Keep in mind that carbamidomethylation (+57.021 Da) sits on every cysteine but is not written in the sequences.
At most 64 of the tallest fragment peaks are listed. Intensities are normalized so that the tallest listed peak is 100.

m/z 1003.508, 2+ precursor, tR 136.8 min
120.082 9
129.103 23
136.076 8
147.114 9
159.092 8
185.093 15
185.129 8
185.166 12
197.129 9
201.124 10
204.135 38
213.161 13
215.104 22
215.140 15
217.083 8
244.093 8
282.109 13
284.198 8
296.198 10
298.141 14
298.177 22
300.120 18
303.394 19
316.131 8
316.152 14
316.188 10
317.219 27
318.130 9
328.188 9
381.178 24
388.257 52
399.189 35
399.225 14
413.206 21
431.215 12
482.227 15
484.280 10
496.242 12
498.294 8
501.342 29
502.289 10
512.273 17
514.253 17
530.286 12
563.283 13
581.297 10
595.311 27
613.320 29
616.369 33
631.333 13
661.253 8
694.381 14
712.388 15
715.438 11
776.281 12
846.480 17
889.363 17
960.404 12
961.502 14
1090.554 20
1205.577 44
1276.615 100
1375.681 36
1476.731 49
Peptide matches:
1. VDTTLTVADEDMVDIALGK | 99%
Modified residues: none
Chemical formula: C85H144N20O33S
Calculated monoisotopic mass: 2004.9925 Da
Intensity explained: 70%
Bond coverage: 16 of 18
Species: Drosophila melanogaster
Residues the ladder does not order: V1-D2, T4-L5
Annotation:
120.082 9 ?
129.103 23 y1-H2O
136.076 8 ?
147.114 9 y1
159.092 8 ?
185.093 15 ?
185.129 8 IA internal
185.166 12 ?
197.129 9 TL-H2O internal
201.124 10 TV internal
204.135 38 y2
213.161 13 ?
215.104 22 b2
215.140 15 TL internal
217.083 8 DT internal
244.093 8 ?
282.109 13 ?
284.198 8 ?
296.198 10 ?
298.141 14 b3-H2O
298.177 22 TTL-H2O internal
300.120 18 DTT-H2O internal
303.394 19 ?
316.131 8 ?
316.152 14 b3
316.188 10 TTL internal
317.219 27 y3
318.130 9 DTT internal
328.188 9 VDI internal
381.178 24 ?
388.257 52 y4
399.189 35 b4-H2O
399.225 14 VDIA internal
413.206 21 ?
431.215 12 DTTL internal
482.227 15 ?
484.280 10 ?
496.242 12 ?
498.294 8 ?
501.342 29 y5
502.289 10 a5
512.273 17 b5-H2O
514.253 17 ?
530.286 12 b5
563.283 13 ?
581.297 10 ?
595.311 27 ?
613.320 29 b6-H2O
616.369 33 y6
631.333 13 b6
661.253 8 ?
694.381 14 ?
712.388 15 b7-H2O
715.438 11 y7
776.281 12 ?
846.480 17 y8
889.363 17 ?
960.404 12 ?
961.502 14 y9
1090.554 20 y10
1205.577 44 y11
1276.615 100 y12
1375.681 36 y13
1476.731 49 y14

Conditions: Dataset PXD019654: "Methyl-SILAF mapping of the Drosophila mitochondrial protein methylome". This one is from Drosophila melanogaster. Peptides were produced with trypsin as the protease. Tandem mass spectra were obtained by HCD.